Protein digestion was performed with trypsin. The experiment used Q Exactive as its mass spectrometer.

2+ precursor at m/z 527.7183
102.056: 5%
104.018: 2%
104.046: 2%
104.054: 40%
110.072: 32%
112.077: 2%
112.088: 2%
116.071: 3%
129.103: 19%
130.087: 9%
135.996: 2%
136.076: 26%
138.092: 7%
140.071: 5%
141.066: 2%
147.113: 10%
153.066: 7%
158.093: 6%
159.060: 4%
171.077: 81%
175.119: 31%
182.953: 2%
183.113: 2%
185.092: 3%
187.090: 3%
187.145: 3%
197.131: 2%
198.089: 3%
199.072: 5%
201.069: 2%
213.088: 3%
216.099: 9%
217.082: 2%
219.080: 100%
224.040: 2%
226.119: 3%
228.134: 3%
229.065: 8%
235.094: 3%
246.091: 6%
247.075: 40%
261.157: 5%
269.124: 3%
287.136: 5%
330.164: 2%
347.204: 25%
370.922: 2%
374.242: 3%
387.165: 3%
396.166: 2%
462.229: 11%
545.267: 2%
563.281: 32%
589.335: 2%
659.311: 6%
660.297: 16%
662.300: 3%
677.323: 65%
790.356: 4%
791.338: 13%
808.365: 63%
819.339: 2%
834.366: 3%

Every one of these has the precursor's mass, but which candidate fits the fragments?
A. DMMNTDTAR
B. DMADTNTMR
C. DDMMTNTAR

It's A: DMMNTDTAR. b and y ions that find a matching peak: 7 for A, 3 for B and 2 for C.

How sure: 99%
Matched peaks:
175.119  y1
347.204  y3
462.229  y4
563.281  y5
677.323  y6
808.365  y7
247.075  b2
158.093  y1-17
545.267  y5-18
659.311  y6-18
660.297  y6-17
790.356  y7-18
791.338  y7-17
229.065  b2-18
219.080  a2
198.089  NT-18 internal
199.072  TD-18 internal
216.099  NT internal
217.082  TD internal
246.091  MN internal
104.054  immonium M
112.088  immonium R-17